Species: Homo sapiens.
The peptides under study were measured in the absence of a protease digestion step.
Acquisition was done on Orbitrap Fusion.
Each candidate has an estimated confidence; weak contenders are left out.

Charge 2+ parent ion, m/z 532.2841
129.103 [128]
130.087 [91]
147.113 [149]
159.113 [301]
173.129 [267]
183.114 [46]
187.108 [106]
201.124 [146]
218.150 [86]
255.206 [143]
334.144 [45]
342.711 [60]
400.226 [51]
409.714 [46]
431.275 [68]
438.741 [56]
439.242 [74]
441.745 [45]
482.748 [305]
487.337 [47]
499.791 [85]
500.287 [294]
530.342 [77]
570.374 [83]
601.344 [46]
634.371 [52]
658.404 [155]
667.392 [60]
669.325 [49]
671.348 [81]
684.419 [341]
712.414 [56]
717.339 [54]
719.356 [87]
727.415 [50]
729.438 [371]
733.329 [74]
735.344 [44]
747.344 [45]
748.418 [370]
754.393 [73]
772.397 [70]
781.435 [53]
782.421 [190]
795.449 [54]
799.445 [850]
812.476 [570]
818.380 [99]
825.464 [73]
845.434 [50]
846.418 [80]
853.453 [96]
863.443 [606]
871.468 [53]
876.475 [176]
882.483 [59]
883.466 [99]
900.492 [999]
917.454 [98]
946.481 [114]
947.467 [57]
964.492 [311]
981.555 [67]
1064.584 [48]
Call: VTDNM[Oxidation]RIAK, 0.99
Theoretical neutral mass: 1062.5492 Da
Precursor mass error: +4.2 ppm
Cleavages seen: 8 of 8
Protein: Retinaldehyde dehydrogenase 3 (ALDH1A3, P47895)
Protein's organism: Homo sapiens
Observed mass: 1062.554 Da
Order not shown by the fragments: none
Annotation: 129.103 [y1-H2O], 130.087 [y1-NH3], 147.113 [y1], 173.129 [a2], 183.114 [b2-H2O], 201.124 [b2], 218.150 [y2], 482.748 [y8^2+], 487.337 [y4], 500.287 [p-CH4SO^2+], 570.374 [y5-CH4SO], 634.371 [y5], 684.419 [y6-CH4SO], 733.329 [b6], 748.418 [y6], 782.421 [b7-CH4SO], 799.445 [y7-CH4SO], 845.434 [y7-H2O], 846.418 [b7], 853.453 [b8-CH4SO], 863.443 [y7], 900.492 [y8-CH4SO], 917.454 [b8], 946.481 [y8-H2O], 947.467 [y8-NH3], 964.492 [y8]
Likely interfering peptide: SVM[Oxidation]AQVRQK (2+, m/z 531.79): 187.108 [b2], 334.144 [b3], 431.275 [y3], 530.342 [y4], 658.404 [y5], 729.438 [y6], 876.475 [y7]